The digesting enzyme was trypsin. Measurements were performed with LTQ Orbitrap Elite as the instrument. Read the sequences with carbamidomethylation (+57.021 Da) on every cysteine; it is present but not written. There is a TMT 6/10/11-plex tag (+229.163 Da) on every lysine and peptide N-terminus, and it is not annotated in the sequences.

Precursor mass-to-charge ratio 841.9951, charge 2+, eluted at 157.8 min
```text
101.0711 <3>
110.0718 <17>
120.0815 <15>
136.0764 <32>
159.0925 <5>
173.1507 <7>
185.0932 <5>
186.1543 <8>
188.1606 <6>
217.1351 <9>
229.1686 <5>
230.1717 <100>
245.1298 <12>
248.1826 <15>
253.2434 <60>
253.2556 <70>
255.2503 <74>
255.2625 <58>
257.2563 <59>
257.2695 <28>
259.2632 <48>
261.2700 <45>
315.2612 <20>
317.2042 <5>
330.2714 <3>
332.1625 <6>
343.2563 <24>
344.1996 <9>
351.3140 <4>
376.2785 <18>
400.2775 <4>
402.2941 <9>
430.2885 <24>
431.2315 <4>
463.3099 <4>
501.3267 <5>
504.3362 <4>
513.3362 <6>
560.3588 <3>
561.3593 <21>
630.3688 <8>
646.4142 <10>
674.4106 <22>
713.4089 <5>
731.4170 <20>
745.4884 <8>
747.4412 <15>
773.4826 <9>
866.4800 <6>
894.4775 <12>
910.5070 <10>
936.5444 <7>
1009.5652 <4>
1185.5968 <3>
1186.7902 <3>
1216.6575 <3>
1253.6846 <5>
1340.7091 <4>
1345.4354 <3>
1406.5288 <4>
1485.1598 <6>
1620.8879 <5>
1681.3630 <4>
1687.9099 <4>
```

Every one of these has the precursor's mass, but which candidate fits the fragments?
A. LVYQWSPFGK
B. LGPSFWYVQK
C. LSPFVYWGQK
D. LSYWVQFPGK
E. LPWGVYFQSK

C
In terms of matched b and y ions, the counts are 3 for A, 6 for B, 12 for C, 5 for D and 4 for E.

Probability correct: 99%
Matched peaks:
101.07 → immonium Q
120.08 → immonium F
136.08 → immonium Y
159.09 → immonium W
230.17 → tag ion
315.26 → a1
332.16 → int(SPF)
343.26 → b1
344.20 → int(PFV)
376.28 → y1
402.29 → a2
430.29 → b2
431.23 → int(SPFV)
504.34 → y2
561.36 → y3
646.41 → a4
674.41 → b4
745.49 → a5
747.44 → y4
773.48 → b5
910.51 → y5
936.54 → b6
1009.57 → y6
1253.68 → y8
Further peaks fit a co-eluting peptide: SLAETYYQLGLAYCFHK, charge 3, m/z 841.45; its peaks: b3 501.33, y2 513.34, b4 630.37, b5 731.42, b6 894.48